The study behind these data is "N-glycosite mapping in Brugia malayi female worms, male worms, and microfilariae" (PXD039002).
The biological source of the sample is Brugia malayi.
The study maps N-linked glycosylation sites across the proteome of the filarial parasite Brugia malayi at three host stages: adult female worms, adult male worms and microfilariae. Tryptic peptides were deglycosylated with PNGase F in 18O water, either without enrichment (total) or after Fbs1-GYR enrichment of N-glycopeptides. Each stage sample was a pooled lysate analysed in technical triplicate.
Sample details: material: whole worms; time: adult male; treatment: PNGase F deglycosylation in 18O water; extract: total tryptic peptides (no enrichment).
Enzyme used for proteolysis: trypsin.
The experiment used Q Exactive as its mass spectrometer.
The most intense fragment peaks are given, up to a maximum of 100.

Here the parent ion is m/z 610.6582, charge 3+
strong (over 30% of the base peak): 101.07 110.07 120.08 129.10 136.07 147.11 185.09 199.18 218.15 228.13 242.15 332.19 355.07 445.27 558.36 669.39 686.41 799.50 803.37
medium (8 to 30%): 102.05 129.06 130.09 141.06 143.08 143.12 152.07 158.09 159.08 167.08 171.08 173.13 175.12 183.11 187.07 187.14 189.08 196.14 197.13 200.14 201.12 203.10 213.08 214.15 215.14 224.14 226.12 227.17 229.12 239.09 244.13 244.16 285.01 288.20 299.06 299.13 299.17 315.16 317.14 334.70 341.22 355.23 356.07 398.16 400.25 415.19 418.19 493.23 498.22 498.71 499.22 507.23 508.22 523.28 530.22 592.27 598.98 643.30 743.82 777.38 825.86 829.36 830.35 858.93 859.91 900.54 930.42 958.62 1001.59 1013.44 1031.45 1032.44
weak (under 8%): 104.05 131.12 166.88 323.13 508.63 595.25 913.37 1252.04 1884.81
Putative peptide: IDDKGNGETTLQILNAK
How sure: 99%
Other candidates: none
Calculated mass: 1828.9531 Da
Precursor mass error: -0.2 ppm
Explained intensity: 44%
Protein's organism: Brugia malayi
Precursor neutral mass: 1828.953 Da
Fragment assignments:
- y1-H2O, 129.10
- y6, 686.41
- imm Q, 101.07
- y3, 332.19
- y5, 558.36
- y4, 445.27
- y2, 218.15
- y6-NH3, 669.39
- y1, 147.11
- y7, 799.50
- y1-NH3, 130.09
- a2, 201.12
- y2-H2O, 200.14
- imm E, 102.05
- b2, 229.12
- b10-H2O(2+), 507.23
- y3-NH3, 315.16
- LQI internal, 355.23
- LNA internal, 299.17
- y7(2+), 400.25
- y8, 900.54
- b8, 829.36
- b10, 1031.45
- b10-H2O, 1013.44
- b6, 643.30
- b8(2+), 415.19
- y16(2+), 858.93
- b9, 930.42
- y9, 1001.59
- ILN internal, 341.22